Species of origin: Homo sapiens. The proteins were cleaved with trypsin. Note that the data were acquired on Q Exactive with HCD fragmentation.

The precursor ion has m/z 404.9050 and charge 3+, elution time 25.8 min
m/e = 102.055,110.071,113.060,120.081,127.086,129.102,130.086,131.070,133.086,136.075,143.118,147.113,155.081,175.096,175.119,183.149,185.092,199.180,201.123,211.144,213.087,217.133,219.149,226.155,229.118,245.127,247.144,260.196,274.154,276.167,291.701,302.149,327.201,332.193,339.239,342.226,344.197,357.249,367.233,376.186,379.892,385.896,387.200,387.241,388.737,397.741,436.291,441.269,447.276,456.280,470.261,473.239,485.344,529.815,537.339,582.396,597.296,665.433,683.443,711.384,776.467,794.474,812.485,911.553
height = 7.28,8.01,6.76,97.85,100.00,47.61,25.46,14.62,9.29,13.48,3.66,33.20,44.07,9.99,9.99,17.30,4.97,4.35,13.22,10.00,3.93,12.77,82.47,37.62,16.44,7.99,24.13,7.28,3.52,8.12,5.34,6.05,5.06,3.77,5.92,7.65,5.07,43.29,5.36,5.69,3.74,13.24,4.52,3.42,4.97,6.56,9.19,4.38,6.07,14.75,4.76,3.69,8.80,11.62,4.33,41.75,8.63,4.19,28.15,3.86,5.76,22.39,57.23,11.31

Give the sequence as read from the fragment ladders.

Converting the precursor at m/z 404.9050 (3+) to neutral mass gives 1211.693 Da.

For the y series, read from the C-terminus and start from water plus a proton (19.018):
y1 147.113: +128.095 = K
y2 260.196: +113.083 = L/I
y3 357.249: +97.053 = P
y4 485.344: +128.095 = K
y5 582.396: +97.052 = P
y6 683.443: +101.047 = T
y7 812.485: +129.042 = E
y8 911.553: +99.068 = V
Whole peptide (MH+) minus the last y ion: 301.15 = a gap (residues unknown)

b series | from N-terminus | start H+ (1.007):
b2 155.081: +154.074 = possibly G + P (order not shown)
b3 302.149: +147.068 = F

Putting the steps together: [154.074 Da]FVETPKPLK. This is not a full sequence. Leu and Ile weigh the same, so both are written L.

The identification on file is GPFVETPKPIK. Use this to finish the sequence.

154.074 Da is GP, whose residues add up to 154.074.
The peptide's calculated mass is 1211.691 Da.

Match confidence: very strong
Fragment assignments:
m/z 102.055: imm(E)
m/z 120.081: imm(F)
m/z 127.086: a2
m/z 129.102: y1-H2O
m/z 130.086: y1-NH3
m/z 147.113: y1
m/z 155.081: b2
m/z 183.149: int. PI-CO
m/z 201.123: int. VE-CO
m/z 211.144: int. PI
m/z 217.133: int. PF-CO
m/z 219.149: int. FV-CO
m/z 226.155: int. PK
m/z 229.118: int. VE
m/z 245.127: int. PF
m/z 247.144: int. FV
m/z 260.196: y2
m/z 274.154: a3
m/z 291.701: y5^2
m/z 302.149: b3
m/z 327.201: int. TPK
m/z 339.239: y3-H2O
m/z 342.226: y6^2
m/z 344.197: int. PFV
m/z 357.249: y3
m/z 376.186: int. FVE
m/z 385.896: y10^3
m/z 397.741: y7-H2O^2
m/z 436.291: int. PKPI
m/z 447.276: y8-H2O^2
m/z 456.280: y8^2
m/z 473.239: int. PFVE
m/z 485.344: y4
m/z 529.815: y9^2
m/z 582.396: y5
m/z 665.433: y6-H2O
m/z 683.443: y6
m/z 794.474: y7-H2O
m/z 812.485: y7
m/z 911.553: y8